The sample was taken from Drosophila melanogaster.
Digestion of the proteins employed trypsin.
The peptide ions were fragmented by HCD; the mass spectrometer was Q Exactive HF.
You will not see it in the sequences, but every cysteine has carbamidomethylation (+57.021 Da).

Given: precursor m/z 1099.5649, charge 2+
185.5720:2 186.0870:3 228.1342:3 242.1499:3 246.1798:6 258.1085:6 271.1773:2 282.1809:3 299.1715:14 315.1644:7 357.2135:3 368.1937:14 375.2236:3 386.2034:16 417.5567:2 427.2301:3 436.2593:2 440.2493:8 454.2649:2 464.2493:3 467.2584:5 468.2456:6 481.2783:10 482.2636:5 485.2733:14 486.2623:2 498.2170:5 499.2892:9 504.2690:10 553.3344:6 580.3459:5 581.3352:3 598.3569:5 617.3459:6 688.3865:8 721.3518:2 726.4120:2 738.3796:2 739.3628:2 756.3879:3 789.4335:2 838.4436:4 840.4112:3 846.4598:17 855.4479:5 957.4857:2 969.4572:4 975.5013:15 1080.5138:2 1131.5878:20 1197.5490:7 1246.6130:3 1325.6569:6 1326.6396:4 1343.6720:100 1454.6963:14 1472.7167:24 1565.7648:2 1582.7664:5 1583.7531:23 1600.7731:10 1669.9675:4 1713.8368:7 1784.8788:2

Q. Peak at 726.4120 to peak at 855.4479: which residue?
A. The gap comes to 129.0359. The residue that fits is glutamate (E), residue mass 129.0426.

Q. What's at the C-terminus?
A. Lysine [K].

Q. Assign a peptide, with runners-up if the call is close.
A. VSLNALQEPDGVEGTAIEEVK
Match confidence: 0.99
Other contenders: nothing close

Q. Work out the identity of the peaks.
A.
int(NA) 186.0870
int(LN) 228.1342
int(LQ) 242.1499
y_2 246.1798
int(QE) 258.1085
b_3-H2O 282.1809
int(LNA) 299.1715
int(SLN) 315.1644
y_3-H2O 357.2135
y_3 375.2236
int(SLNA) 386.2034
int(NALQ) 427.2301
b_5-H2O 467.2584
b_5-NH3 468.2456
b_5 485.2733
y_4-H2O 486.2623
int(PDGVE) 498.2170
y_4 504.2690
b_6-H2O 580.3459
b_6-NH3 581.3352
b_6 598.3569
y_5 617.3459
y_6 688.3865
b_7 726.4120
y_7 789.4335
b_8-NH3 838.4436
y_8 846.4598
b_8 855.4479
y_9-H2O 957.4857
y_9 975.5013
y_11 1131.5878
y_12 1246.6130
y_13-H2O 1325.6569
y_13-NH3 1326.6396
y_13 1343.6720
y_14-H2O 1454.6963
y_14 1472.7167
y_15-H2O 1582.7664
y_15-NH3 1583.7531
y_15 1600.7731
y_16 1713.8368
y_17 1784.8788

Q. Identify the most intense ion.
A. Assignment for m/z 1343.6720: y_13, i.e. the last 13 residues (PDGVEGTAIEEVK), charge 1+.

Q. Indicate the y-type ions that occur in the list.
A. y2, y3, y4, y5, y6, y7, y8, y9, y11, y12, y13, y14, y15, y16 and y17.